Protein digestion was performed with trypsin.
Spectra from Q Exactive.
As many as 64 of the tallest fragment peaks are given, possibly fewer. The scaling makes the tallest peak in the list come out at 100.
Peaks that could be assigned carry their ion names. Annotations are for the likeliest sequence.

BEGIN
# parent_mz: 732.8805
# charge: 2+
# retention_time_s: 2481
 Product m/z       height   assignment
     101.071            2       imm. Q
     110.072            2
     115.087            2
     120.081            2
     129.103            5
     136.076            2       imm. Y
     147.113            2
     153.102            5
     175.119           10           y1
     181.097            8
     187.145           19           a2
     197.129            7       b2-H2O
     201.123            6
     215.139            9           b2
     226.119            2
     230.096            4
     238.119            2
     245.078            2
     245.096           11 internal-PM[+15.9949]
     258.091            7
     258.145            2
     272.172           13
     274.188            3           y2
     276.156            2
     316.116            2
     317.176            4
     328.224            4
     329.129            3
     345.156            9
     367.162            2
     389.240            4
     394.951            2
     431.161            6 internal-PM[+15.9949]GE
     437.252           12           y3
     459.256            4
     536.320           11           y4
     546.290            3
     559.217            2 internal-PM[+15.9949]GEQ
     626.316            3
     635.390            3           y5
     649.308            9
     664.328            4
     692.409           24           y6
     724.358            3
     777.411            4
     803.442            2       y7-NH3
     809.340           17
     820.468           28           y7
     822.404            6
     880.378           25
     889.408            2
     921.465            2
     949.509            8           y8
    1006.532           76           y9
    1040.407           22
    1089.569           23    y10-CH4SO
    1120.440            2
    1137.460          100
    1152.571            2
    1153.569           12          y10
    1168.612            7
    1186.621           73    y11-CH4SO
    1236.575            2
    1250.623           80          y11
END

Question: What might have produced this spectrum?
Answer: TLPM[+15.9949]GEQGVVYVR
Confidence: 0.99
Another precursor seems to contribute: ITIPC[+57.0215]AC[+57.0215]GGTMQR (2+, m/z 732.84): b3 328.224, y6 649.308, y7 809.340, y8 880.378, y9 1040.407, y10 1137.460